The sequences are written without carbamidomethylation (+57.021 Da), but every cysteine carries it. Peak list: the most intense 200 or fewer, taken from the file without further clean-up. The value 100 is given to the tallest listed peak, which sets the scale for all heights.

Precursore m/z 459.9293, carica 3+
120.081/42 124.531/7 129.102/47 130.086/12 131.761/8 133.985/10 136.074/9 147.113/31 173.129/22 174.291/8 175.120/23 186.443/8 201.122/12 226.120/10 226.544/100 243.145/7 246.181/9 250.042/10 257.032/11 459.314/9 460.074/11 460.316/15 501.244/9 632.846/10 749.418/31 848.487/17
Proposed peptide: LSSNKVFGGELVK
Estimated confidence: 99%
Chemical formula: C62H104N16O19
Matched intensity: 49%
Cleavages seen: 6 of 12
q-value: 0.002
Protein match: S-formylglutathione hydrolase (FOMPIDRAFT_150175, S8EG24)
Precursor neutral mass: 1376.766 Da
Order not fixed by the main ion series: S3-K5, F7-L11
Peak annotations: 120.081 imm. F, 129.102 y1-H2O, 130.086 y1-NH3, 147.113 y1, 173.129 a2, 201.122 b2, 243.145 internal NK, 246.181 y2, 632.846 y12 2+, 749.418 y7, 848.487 y8

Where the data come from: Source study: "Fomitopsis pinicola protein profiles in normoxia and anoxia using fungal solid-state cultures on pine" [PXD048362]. The material is from Fomitopsis pinicola. The sample was digested using trypsin. The experiment used Orbitrap Exploris 480 as its mass spectrometer.